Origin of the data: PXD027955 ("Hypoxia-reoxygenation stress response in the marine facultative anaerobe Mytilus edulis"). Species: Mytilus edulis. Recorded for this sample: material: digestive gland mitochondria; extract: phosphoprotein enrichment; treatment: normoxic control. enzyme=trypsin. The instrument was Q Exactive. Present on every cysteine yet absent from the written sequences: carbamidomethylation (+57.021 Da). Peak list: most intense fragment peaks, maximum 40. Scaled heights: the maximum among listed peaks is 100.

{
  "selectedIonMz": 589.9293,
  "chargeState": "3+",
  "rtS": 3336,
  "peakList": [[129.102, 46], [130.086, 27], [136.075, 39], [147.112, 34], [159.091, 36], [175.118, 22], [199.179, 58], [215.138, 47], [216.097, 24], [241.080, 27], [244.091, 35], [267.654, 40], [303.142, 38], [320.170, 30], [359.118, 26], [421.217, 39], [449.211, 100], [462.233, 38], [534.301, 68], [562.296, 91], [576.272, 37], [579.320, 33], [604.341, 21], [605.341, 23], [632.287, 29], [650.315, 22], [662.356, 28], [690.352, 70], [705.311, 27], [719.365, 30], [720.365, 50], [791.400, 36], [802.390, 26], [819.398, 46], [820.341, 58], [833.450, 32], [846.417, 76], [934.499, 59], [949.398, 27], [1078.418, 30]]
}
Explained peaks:
m/z 147.112: y1 +K
m/z 462.233: y3 +WE
m/z 576.272: y4 +N
m/z 705.311: y5 +E
m/z 820.341: y6 +D
m/z 1078.418: y8 +EE
m/z 320.170: b2 +YR
m/z 449.211: b3 +E
m/z 562.296: b4 +I
m/z 690.352: b5 +Q
m/z 819.398: b6 +E
m/z 129.102: y1-18
m/z 130.086: y1-17
m/z 303.142: b2-17
m/z 421.217: a3
m/z 534.301: a4
m/z 662.356: a5
m/z 791.400: a6
m/z 216.097: int. EN-28
m/z 244.091: int. EN
m/z 359.118: int. DEN
m/z 136.075: immonium Y
m/z 159.091: immonium W
Call: YREIQEEDENWEK, near certain
Modifications: none
Molecular formula: C76H110N20O29
Calculated mass: 1766.7748 Da
Precursor error: -4.9 ppm
Bonds covered: 10 of 12
Protein match: Vacuolar protein sorting-associated protein 35 (MEDL_10912, A0A8S3QNE7)
Taxon: Mytilus edulis